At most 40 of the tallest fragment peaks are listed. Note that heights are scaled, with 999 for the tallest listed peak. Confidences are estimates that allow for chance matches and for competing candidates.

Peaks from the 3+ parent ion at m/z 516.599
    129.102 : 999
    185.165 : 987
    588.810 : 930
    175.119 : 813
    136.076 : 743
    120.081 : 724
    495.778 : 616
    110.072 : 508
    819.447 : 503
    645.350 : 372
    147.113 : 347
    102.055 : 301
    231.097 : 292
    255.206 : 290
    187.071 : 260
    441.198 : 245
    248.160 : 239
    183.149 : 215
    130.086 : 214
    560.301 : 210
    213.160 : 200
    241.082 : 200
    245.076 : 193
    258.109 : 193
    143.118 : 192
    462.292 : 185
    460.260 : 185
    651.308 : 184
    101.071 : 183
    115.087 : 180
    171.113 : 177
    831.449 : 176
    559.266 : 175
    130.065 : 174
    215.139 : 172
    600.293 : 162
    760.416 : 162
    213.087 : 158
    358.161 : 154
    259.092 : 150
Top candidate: EELGEAAAAFRVER
ID confidence: highly likely, 90%
Mods: none | Elemental formula: C66H106N20O23 | Order not shown by the fragments: A7-E13
Ion assignments: 102.055 -> a1, 120.081 -> immonium F, 175.119 -> y1, 231.097 -> a2, 241.082 -> b2-18, 258.109 -> internal-GEA, 259.092 -> b2, 460.260 -> y8^2+, 495.778 -> y9^2+, 560.301 -> y10^2+, 588.810 -> y11^2+, 645.350 -> y12^2+, 760.416 -> y6-17, 831.449 -> y7-17

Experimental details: The sample originates from Homo sapiens. Proteins were cut into peptides with trypsin. The data were collected using HCD fragmentation.